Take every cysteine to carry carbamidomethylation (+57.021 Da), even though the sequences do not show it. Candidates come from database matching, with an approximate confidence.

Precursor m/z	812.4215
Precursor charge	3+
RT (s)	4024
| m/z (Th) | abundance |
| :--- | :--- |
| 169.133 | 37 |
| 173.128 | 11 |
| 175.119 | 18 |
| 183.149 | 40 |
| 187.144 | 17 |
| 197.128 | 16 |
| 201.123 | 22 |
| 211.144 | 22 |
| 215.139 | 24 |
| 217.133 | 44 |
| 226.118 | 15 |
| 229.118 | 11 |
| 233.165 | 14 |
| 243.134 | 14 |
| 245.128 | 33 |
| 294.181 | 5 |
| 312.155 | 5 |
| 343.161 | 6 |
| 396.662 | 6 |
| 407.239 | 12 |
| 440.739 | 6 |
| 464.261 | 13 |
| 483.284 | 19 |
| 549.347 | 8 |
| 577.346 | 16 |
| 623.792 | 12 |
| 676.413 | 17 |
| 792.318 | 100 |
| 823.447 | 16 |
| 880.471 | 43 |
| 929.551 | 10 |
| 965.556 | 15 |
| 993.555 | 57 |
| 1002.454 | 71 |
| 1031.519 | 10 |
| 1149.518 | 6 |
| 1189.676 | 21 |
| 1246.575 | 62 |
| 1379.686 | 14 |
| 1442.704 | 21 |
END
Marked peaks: y7 792.318, y9 1002.454, y11 1246.575, b10 993.555, internal PF-CO 217.133, b9 880.471, internal IP-CO 183.149, internal PV-CO 169.133, internal PF 245.128, internal IP 211.144, b12 1189.676, y13 1442.704, b7 676.413, b8 823.447, b6 577.346, internal PV 197.128, a10 965.556, b5 464.261, y11++ 623.792, b4 407.239, b10-CH4SO 929.551, a6 549.347, y7++ 396.662, b9++ 440.739, y10 1149.518, internal PVP 294.181
Peptide: AVVHGIVM(+15.99)GIPVPFPIPESDGCK (99%)
Molecular formula: C110H175N27O31S2
Calculated mass: 2434.2389 Da
Error: +1.6 ppm
Share of listed intensity explained: 78%
Bond coverage: 11 of 22
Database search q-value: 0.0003
From protein: NPC intracellular cholesterol transporter 2 (NPC2, P79345)
Species: Bos taurus
Order not shown by the fragments: A1-H4, P11-V12, P15-I16, P17-K23

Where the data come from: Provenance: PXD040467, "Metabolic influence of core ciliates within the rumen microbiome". The sample under study is from Bos taurus. Sample conditions: material: rumen fluid; extract: SDS lysate, in-gel tryptic digest. Protein digestion was performed with trypsin. For these measurements the instrument was Q Exactive HF.